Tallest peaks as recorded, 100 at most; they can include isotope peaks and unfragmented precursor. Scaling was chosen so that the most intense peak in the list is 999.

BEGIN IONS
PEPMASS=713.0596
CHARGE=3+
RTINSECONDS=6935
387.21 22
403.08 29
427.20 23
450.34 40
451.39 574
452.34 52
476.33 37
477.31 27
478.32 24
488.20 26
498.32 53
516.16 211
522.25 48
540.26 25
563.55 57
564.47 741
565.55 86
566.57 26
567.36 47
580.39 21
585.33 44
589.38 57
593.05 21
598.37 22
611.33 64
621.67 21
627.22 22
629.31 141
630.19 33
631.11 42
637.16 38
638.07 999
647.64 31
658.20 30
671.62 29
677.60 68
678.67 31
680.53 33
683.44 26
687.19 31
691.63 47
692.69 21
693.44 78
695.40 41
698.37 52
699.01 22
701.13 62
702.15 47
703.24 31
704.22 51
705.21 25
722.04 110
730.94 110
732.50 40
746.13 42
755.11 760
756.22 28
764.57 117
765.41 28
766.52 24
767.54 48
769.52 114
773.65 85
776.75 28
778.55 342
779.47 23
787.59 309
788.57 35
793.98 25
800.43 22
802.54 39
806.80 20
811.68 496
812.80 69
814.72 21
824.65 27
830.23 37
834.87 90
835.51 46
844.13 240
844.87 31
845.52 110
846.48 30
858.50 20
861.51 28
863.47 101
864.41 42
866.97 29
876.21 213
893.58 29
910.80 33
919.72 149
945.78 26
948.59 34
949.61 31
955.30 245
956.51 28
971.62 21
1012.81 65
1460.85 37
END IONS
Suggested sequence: IDASELSFPFHESILK[+304.2071]
Estimated confidence: 0.99
Molecular formula: C93[13C]7H154N20[15N]2O29 | Calculated monoisotopic mass: 2136.1428 Da | Precursor mass error: +6.6 ppm | Matched intensity: 72% | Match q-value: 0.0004 | From protein: Lamina-associated polypeptide 2, isoform alpha (TMPO, P42166) | Residues: 485-500 | Precursor neutral mass: 2136.157 Da
Ions assigned: 387.21 (b4), 451.39 (y1), 452.34 (y1 isotope), 516.16 (b5 or y6(2+)), 564.47 (y2), 565.55 (y2 isotope), 611.33 (b6-H2O), 629.31 (b6), 630.19 (b6 isotope), 638.07 (y8(2+)), 677.60 (y3), 678.67 (y3 isotope), 698.37 (b7-H2O), 722.04 (b13-H2O(2+)), 730.94 (b13(2+)), 755.11 (y10(2+)), 764.57 (y4), 765.41 (y4 isotope), 778.55 (b14-H2O(2+)), 787.59 (b14(2+)), 811.68 (y11(2+)), 834.87 (b15-H2O(2+)), 844.13 (b15(2+)), 845.52 (b8-H2O), 846.48 (b8-H2O isotope), 863.47 (b8), 864.41 (b8 isotope), 876.21 (y12(2+)), 893.58 (y5), 919.72 (y13(2+)), 955.30 (y14(2+))

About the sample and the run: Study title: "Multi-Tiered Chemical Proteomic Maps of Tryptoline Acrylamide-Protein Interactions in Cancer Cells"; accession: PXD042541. The specimen is from Homo sapiens. The proteins had been digested by trypsin. Fragment ions were generated by CID. The fragment scans are low resolution (about ±0.5 m/z).